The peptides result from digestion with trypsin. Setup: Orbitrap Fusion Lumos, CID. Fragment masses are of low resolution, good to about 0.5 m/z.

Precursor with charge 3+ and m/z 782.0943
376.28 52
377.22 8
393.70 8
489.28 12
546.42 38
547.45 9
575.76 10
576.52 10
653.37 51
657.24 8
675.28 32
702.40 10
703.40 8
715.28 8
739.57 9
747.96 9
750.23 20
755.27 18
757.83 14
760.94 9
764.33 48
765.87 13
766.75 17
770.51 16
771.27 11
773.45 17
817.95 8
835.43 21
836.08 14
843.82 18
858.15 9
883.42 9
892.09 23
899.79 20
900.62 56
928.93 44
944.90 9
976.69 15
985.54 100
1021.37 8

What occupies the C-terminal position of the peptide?
Lysine, written K.

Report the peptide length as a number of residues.
Number of residues: 18.

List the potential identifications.
#1 VLHVIPQEYAIDYQEGIK(tmt) | 99%

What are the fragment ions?
376.28 = y1 | 928.93 = b16(2+) | 546.42 = y3 | 675.28 = y4 | 892.09 = y13(2+) | 835.43 = b14(2+) | 899.79 = b15(2+) | 843.82 = y12(2+) | 770.51 = b7-NH3 or y11-H2O(2+) | 489.28 = y2 | 575.76 = b10(2+) | 547.45 = y3 M+1 | 377.22 = y1 M+1 | 715.28 = y10(2+) | 657.24 = y4-H2O